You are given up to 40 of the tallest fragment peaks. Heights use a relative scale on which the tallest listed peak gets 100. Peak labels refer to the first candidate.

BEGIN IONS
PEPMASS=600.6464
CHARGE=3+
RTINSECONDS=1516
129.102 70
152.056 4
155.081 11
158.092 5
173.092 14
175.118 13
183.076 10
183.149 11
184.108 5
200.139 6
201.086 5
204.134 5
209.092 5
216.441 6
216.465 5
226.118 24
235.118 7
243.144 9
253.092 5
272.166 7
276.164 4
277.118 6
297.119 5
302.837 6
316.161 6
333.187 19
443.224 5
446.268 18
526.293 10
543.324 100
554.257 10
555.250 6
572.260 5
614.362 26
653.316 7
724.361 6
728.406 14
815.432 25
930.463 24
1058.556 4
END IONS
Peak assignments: 158.092 -> y1-NH3 | 173.092 -> a2 | 175.118 -> y1 | 183.076 -> b2-H2O | 200.139 -> internal-AK | 201.086 -> b2 | 243.144 -> internal-NK | 272.166 -> y5^2 | 276.164 -> y2 | 297.119 -> b3-H2O | 316.161 -> y3-NH3 | 333.187 -> y3 | 443.224 -> b4 | 446.268 -> y4 | 526.293 -> y5-NH3 | 543.324 -> y5 | 554.257 -> b5-H2O | 572.260 -> b5 | 614.362 -> y6 | 653.316 -> b6-H2O | 724.361 -> b7-H2O | 728.406 -> y7 | 815.432 -> y8 | 930.463 -> y9 | 1058.556 -> y10
Match: EANKEVAKDSNAPIGTR (99%)
Chemical formula: C74H126N24O28 | Monoisotopic mass: 1798.9173 Da | Bond coverage: 13 of 16 | Protein: Glucose-repressible gene protein (ALT_7230, A0AAN5YLY5) | Measured neutral mass: 1798.917 Da | Order not shown by the fragments: E1-A2, N3-K4, V6-A7

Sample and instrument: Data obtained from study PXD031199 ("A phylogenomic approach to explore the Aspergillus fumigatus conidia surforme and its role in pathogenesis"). Experimental condition: material: conidial surface peptides (trypsin shaving); medium: potato dextrose agar. Protein cleavage by trypsin. Instrument for these spectra: Q Exactive HF.